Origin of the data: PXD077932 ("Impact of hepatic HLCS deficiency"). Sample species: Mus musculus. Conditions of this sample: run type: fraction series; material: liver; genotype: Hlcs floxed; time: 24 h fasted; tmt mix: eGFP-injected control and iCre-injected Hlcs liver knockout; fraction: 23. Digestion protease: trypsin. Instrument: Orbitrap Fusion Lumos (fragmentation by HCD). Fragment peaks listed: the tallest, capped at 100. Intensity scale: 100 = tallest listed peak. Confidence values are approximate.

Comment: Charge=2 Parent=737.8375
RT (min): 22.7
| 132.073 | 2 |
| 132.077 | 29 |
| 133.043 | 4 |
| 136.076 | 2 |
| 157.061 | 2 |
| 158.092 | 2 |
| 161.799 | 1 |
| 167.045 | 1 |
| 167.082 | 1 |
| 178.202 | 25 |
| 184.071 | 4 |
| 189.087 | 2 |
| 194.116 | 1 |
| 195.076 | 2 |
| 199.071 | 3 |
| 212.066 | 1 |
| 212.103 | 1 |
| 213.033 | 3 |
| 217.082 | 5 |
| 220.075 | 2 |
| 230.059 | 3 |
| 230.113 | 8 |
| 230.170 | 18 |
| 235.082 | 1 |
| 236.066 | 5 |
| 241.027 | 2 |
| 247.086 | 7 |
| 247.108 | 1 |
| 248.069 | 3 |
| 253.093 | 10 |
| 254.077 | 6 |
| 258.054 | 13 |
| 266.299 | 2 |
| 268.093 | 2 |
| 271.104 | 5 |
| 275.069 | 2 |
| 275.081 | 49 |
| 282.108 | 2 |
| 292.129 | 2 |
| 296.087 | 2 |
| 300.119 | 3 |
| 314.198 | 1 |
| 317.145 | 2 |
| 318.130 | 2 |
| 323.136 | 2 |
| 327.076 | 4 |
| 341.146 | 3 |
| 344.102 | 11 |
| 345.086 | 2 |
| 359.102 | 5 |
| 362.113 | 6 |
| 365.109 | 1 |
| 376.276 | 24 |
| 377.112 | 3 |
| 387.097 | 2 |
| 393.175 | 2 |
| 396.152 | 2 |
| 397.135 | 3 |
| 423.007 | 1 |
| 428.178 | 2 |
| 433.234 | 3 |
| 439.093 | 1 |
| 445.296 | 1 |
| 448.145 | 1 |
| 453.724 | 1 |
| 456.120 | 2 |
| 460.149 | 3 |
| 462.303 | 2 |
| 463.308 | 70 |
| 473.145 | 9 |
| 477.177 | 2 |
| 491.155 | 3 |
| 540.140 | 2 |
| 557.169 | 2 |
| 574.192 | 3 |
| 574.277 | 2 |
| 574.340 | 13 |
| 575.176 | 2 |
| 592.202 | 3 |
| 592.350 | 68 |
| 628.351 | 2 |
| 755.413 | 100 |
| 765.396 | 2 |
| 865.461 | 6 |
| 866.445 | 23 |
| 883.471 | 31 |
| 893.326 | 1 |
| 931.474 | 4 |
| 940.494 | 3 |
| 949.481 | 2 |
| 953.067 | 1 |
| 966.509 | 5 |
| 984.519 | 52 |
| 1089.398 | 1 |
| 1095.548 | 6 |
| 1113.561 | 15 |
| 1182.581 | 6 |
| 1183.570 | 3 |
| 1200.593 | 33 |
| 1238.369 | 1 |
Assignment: NC[Carbamidomethyl]SETQYESK[TMT6plex] (secure, 99%)
Chemical formula: C57[13C]4H96N15[15N]O24S
Explained intensity: 79%
Backbone bonds with an ion: 8 of 9
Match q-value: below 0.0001
Protein match: 14-3-3 protein gamma (Ywhag, P61982)
Residues: 111-120
Protein's organism: Mus musculus
Measured neutral mass: 1473.660 Da
Explained peaks:
y1 376.276
y2 463.308
y3 592.350
y4 755.413
y5 883.471
y6 984.519
y7 1113.561
y8 1200.593
b2 275.081
b3 362.113
b4 491.155
b5 592.202
y2-18 445.296
y3-18 574.340
y5-18 865.461
y5-17 866.445
y5-18^2 433.234
y6-18 966.509
y7-18 1095.548
y8-18 1182.581
y8-17 1183.570
b2-17 258.054
b3-18 344.102
b3-17 345.086
b4-18 473.145
b5-18 574.192
b5-17 575.176
a2 247.086
int SE-28 189.087
int SE-18 199.071
int TQ-18 212.103
int SE 217.082
int C[Carbamidomethyl]S-28 220.075
int C[Carbamidomethyl]S-18 230.059
int TQ 230.113
int C[Carbamidomethyl]S 248.069
int QY 292.129
int SET-18 300.119
int SET 318.130
int C[Carbamidomethyl]SE-18 359.102
int C[Carbamidomethyl]SE 377.112
int TQY 393.175
C(cam) immonium 133.043
Y immonium 136.076
intact tag 230.170